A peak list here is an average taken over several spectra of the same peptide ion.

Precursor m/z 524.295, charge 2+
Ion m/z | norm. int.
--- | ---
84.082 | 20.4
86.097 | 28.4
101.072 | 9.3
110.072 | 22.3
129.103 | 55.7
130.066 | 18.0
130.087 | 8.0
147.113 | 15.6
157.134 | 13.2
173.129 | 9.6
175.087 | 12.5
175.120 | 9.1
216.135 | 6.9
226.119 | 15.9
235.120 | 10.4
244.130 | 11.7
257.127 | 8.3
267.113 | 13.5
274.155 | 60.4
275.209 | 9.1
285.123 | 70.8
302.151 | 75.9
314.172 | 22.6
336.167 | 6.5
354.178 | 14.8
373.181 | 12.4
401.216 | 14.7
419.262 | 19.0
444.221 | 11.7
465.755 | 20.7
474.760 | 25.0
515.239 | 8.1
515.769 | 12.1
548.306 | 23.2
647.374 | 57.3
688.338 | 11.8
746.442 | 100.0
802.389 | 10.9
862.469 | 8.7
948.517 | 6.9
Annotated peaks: 147.113 = y1 | 275.209 = y2 | 419.262 = y4 | 548.306 = y5 | 647.374 = y6 | 746.442 = y7 | 948.517 = y8 | 474.760 = y8^2+ | 302.151 = b2 | 401.216 = b3 | 129.103 = y1-H2O | 130.087 = y1-NH3 | 465.755 = y8-H2O^2+ | 274.155 = a2 | 216.135 = internal SK | 84.082 = immonium K-NH3
Proposed sequence: VW[+15.9949]VVEGSKK
Probability correct: 0.99
Modified residues: oxidation on W2; Species: Escherichia coli; Order not shown by the fragments: G6-S7

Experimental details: The sample material stems from Escherichia coli. MS2 fragmentation method: HCD.